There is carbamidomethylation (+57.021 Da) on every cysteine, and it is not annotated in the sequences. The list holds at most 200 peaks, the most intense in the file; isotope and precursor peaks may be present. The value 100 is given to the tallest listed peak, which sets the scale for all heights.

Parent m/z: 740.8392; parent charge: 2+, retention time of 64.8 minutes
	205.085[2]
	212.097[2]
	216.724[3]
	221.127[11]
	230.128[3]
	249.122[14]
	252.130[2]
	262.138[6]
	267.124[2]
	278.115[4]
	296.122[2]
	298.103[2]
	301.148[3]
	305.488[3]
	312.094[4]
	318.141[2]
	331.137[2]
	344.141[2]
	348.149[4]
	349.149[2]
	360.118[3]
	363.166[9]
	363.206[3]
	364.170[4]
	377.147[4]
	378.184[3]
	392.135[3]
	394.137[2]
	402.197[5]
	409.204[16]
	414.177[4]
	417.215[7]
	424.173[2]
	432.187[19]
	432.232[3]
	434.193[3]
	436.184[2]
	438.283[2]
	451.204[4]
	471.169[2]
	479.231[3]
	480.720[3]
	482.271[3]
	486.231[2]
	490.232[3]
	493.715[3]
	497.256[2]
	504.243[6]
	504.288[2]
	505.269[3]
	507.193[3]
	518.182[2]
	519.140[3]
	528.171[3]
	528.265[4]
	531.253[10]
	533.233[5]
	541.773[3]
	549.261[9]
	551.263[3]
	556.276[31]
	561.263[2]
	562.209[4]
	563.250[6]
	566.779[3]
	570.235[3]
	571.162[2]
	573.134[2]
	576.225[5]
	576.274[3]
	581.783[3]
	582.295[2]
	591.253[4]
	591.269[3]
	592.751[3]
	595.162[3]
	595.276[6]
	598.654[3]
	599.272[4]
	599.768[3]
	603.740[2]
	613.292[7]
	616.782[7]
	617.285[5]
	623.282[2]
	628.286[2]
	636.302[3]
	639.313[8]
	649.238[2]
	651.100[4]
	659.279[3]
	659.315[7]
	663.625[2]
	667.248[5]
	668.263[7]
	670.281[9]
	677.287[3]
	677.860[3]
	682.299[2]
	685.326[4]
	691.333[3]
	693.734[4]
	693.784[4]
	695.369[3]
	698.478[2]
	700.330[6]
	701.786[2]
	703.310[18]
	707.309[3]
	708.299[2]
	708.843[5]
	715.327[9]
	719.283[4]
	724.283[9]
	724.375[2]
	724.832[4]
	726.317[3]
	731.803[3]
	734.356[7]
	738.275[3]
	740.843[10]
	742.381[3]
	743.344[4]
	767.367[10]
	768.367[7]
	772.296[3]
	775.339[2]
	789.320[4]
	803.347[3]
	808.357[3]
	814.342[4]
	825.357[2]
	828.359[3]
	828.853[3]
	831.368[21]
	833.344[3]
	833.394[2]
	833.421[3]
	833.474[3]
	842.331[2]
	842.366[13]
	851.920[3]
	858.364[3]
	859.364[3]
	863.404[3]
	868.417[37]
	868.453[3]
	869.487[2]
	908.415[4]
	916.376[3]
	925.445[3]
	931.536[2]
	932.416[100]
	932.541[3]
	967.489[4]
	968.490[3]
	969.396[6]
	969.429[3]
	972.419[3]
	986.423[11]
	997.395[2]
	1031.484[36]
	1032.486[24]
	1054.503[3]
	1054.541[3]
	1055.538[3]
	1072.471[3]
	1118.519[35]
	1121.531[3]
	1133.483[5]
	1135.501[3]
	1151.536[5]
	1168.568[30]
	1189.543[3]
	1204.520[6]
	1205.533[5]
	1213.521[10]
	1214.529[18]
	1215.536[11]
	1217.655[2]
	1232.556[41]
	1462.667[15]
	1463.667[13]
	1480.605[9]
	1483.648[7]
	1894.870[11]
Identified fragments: 262.138 is y2; 409.204 is y3; 556.276 is y4; 703.310 is y5; 831.368 is y6; 932.416 is y7; 1031.484 is y8; 1118.519 is y9; 1232.556 is y10; 616.782 is y10++; 249.122 is b2; 363.166 is b3; 549.261 is b5; 1072.471 is b9; 639.313 is y5-CH4SO; 767.367 is y6-CH4SO; 814.342 is y6-NH3; 868.417 is y7-CH4SO; 967.489 is y8-CH4SO; 432.187 is b4-H2O; 531.253 is b5-H2O; 221.127 is a2; 708.843 is precursor-CH4SO++; 740.843 is precursor++; 301.148 is internal-NSV; 331.137 is internal-FNS-H2O; 349.149 is internal-FNS; 377.147 is internal-TQM(ox); 402.197 is internal-NSVT; 570.235 is internal-QM(ox)FF; 364.170 is b3 isotope; 617.285 is y10++ isotope; 768.367 is y6-CH4SO isotope; 968.490 is y8-CH4SO isotope; 1032.486 is y8 isotope
Best match: TFNSVTQM(ox)FFDK (secure, 99%)
Modifications: oxidation on M8
Chemical formula: C67H97N15O21S
Calculated mass: 1479.6704 Da
Error: -4.4 ppm
Matched intensity: 46%
Bonds covered: 9 of 11
Neutral mass: 1479.664 Da
Residues the ladder does not order: T1-F2, D11-K12

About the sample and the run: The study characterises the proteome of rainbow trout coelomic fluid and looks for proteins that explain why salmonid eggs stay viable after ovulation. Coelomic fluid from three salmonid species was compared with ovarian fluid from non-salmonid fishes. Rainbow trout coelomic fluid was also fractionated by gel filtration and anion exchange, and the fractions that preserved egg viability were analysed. Peptides were produced with trypsin as the protease. Instrument used: timsTOF Pro.